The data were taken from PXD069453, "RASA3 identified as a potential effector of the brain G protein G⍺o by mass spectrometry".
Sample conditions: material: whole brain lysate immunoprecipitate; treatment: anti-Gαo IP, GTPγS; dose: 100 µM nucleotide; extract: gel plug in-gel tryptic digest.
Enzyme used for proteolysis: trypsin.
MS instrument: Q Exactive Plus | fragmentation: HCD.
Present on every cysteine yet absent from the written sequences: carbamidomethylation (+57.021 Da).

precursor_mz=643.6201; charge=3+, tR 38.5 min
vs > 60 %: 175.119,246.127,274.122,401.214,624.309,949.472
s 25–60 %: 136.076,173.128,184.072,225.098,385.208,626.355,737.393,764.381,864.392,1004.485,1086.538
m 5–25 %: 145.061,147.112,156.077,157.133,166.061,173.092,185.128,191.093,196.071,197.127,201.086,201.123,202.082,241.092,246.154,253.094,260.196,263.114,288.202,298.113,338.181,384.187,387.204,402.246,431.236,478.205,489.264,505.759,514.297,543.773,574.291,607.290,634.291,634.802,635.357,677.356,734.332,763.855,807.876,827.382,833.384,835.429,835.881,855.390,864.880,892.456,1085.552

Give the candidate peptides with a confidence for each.
GGSGGSTDSHHGGASYIPER
P(correct): 0.99
Alternative assignments: none in contention

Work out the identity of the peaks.
401.21 y3, 949.47 y9, 175.12 y1, 1086.54 y10, 136.08 immonium Y, 764.38 y6, 184.07 b3-18, 864.39 y17(2+), 835.88 y16(2+), 543.77 y10(2+), 202.08 b3, 855.39 y17-18(2+), 241.09 b4-18, 384.19 y3-17, 677.36 y5, 514.30 y4, 892.46 y8, 763.86 y14(2+), 298.11 b5-18, 835.43 y7

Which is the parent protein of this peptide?
SH3 and multiple ankyrin repeat domains protein 1 (Shank1, D3YZU1), residues 1902 to 1921.